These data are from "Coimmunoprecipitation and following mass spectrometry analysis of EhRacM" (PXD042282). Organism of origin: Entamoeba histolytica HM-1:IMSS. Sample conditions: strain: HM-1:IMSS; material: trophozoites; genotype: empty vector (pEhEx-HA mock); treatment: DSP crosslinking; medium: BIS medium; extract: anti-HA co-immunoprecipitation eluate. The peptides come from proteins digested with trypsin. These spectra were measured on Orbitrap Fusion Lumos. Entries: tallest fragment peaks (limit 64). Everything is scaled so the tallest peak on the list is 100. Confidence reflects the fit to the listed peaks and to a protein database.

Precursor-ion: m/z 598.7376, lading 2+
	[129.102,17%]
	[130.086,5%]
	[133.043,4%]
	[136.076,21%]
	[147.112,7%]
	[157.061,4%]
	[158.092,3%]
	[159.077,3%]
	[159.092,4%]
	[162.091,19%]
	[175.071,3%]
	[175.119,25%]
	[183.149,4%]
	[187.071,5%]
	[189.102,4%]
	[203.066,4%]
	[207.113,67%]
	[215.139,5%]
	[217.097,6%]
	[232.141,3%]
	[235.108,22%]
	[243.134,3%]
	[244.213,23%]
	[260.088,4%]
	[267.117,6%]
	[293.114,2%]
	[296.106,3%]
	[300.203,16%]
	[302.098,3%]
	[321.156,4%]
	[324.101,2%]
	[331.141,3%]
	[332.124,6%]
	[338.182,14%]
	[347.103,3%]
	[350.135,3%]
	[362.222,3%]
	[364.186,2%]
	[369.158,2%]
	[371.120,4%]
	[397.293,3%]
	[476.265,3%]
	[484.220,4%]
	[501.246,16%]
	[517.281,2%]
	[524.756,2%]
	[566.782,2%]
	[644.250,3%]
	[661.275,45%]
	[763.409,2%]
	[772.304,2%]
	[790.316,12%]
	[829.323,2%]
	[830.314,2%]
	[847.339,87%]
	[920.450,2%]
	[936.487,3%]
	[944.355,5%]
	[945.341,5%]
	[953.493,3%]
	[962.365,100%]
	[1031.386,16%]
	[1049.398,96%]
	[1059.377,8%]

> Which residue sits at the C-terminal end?
Arginine (R)

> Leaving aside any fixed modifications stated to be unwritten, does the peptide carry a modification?
Yes, it has carbamidomethylation on C6.

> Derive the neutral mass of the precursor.
The calculation (m/z − 1.00728) × 2 returns 1195.461 Da.

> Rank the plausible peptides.
FSDGEC[Carbamidomethyl]YYR
Est. probability: 0.99
Other contenders: none close

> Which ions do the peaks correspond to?
133.043: imm(C(cam)), 136.076: imm(Y), 158.092: y1-NH3, 159.077: int(GE-CO), 175.071: int(SD-CO), 175.119: y1, 187.071: int(GE), 203.066: int(SD), 207.113: a2, 217.097: b2-H2O, 235.108: b2, 260.088: int(SDG), 296.106: int(C[Carbamidomethyl]Y-CO), 302.098: int(DGE), 321.156: y2-NH3, 324.101: int(C[Carbamidomethyl]Y), 331.141: y4++, 332.124: b3-H2O, 338.182: y2, 347.103: int(GEC[Carbamidomethyl]), 350.135: b3, 484.220: y3-NH3, 501.246: y3, 644.250: y4-NH3, 661.275: y4, 772.304: y5-H2O, 790.316: y5, 829.323: y6-H2O, 830.314: y6-NH3, 847.339: y6, 944.355: y7-H2O, 945.341: y7-NH3, 962.365: y7, 1031.386: y8-H2O, 1049.398: y8

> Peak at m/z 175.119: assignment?
m/z 175.119 is identified as y1, representing the last residue (R), charge 1+.